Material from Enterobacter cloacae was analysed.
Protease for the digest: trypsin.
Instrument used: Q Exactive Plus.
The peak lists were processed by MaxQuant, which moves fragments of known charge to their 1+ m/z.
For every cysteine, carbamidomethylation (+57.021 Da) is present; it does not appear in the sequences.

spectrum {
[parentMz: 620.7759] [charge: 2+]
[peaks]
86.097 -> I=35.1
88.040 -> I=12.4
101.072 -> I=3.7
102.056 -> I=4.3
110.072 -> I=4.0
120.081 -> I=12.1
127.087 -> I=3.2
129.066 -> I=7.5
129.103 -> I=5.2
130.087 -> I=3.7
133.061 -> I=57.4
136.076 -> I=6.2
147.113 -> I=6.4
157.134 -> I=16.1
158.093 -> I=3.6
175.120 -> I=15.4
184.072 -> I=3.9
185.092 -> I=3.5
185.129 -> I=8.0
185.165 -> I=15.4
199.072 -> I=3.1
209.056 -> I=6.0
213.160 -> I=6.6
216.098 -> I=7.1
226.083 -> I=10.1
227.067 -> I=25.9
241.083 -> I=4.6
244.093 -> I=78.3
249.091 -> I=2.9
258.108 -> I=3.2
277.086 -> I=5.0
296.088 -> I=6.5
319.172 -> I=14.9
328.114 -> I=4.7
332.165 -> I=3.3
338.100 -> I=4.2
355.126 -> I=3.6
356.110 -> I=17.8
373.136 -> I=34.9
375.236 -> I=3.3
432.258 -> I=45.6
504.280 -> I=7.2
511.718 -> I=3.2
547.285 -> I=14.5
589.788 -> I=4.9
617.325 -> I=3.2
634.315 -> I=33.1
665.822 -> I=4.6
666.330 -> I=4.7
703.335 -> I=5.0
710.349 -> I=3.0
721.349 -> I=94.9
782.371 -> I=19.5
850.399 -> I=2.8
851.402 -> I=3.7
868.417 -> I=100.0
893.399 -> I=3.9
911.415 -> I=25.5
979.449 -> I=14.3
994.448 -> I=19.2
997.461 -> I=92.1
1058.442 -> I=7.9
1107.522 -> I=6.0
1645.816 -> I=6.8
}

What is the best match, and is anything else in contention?
DQEFSSDLGSR
Confidence: very strong, 99%

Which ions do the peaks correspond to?
175.120 [y1], 319.172 [y3], 432.258 [y4], 547.285 [y5], 634.315 [y6], 721.349 [y7], 868.417 [y8], 997.461 [y9], 244.093 [b2], 373.136 [b3], 158.093 [y1-17], 703.335 [y7-18], 979.449 [y9-18], 226.083 [b2-18], 227.067 [b2-17], 355.126 [b3-18], 356.110 [b3-17], 88.040 [a1], 216.098 [a2], 258.108 [internal QE], 86.097 [immonium L/I], 101.072 [immonium Q], 102.056 [immonium E], 120.081 [immonium F]